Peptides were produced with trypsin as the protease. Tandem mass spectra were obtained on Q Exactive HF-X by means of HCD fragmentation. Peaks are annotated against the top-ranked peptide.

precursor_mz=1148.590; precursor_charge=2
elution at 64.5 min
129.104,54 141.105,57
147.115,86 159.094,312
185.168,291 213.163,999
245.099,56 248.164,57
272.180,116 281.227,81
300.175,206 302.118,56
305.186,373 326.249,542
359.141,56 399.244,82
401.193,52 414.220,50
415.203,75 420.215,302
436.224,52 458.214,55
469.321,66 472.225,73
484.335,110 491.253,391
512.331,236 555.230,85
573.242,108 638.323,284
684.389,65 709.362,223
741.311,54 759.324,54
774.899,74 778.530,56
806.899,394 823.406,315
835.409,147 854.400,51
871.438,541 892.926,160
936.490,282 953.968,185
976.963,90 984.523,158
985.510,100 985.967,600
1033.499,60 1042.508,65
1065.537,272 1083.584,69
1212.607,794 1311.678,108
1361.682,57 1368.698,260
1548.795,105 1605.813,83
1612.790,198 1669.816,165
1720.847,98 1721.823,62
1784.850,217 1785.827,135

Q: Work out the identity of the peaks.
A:
147.115,y1 +K
248.164,y2 +T
305.186,y3 +G
420.215,y4 +D
491.253,y5 +A
638.323,y6 +F
709.362,y7 +A
823.406,y8 +N
936.490,y9 +L
1065.537,y10 +E
1212.607,y11 +F
1311.678,y12 +V
1368.698,y13 +G
1612.790,y15 +PM(ox)
806.899,y15++
1669.816,y16 +G
835.409,y16++
1784.850,y17 +N(deam)
892.926,y17++
985.967,y18++ +W
1042.508,y19++ +I
213.163,b2 +LV
326.249,b3 +I
512.331,b4 +W
129.104,y1-H2O
1548.795,y15-CH4SO
774.899,y15-CH4SO++
1605.813,y16-CH4SO
1720.847,y17-CH4SO
953.968,y18-CH4SO++
976.963,y18-H2O++
1033.499,y19-H2O++
185.168,a2
484.335,a4
245.099,PM(ox) internal
272.180,IW-CO internal
300.175,IW internal
302.118,WN(deam) internal
359.141,WN(deam)G internal
399.244,VIW internal
401.193,PM(ox)GV internal
415.203,IWN(deam) internal
472.225,IWN(deam)G internal
159.094,immonium W

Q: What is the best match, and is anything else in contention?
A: LVIWN(deam)GPM(ox)GVFELNAFADGTK, probability 95%

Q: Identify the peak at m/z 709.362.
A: At m/z 709.362: y7, corresponding to the last 7 residues (AFADGTK), charge 1+.